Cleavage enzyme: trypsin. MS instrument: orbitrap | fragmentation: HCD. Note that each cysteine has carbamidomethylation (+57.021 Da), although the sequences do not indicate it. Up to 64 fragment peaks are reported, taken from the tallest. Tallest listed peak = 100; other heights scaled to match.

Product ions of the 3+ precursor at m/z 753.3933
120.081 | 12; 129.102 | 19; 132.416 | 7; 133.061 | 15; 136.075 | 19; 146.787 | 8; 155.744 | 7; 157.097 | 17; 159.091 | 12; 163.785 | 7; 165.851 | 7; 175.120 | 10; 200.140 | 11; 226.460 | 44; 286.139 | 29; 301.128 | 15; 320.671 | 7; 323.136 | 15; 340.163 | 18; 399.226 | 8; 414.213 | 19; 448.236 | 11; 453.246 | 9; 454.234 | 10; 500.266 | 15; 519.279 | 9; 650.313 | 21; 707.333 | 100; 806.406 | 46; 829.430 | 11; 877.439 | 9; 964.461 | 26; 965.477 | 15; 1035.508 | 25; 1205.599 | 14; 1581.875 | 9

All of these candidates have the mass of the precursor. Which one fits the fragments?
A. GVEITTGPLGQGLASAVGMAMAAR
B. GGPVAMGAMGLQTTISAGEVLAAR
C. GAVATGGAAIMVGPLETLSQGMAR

A, namely GVEITTGPLGQGLASAVGMAMAAR. For the b and y ions, the match counts are 15 for A, 1 for B and 1 for C.

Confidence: high, 99%
Marked peaks: {"a2": 129.102, "b2": 157.097, "y1": 175.120, "b3": 286.139, "b4": 399.226, "y4": 448.236, "int PLGQG": 453.246, "b5": 500.266, "y5": 519.279, "y6": 650.313, "y7": 707.333, "y8": 806.406, "y18^2": 829.430, "y9": 877.439, "y10": 964.461, "y11": 1035.508, "y13": 1205.599}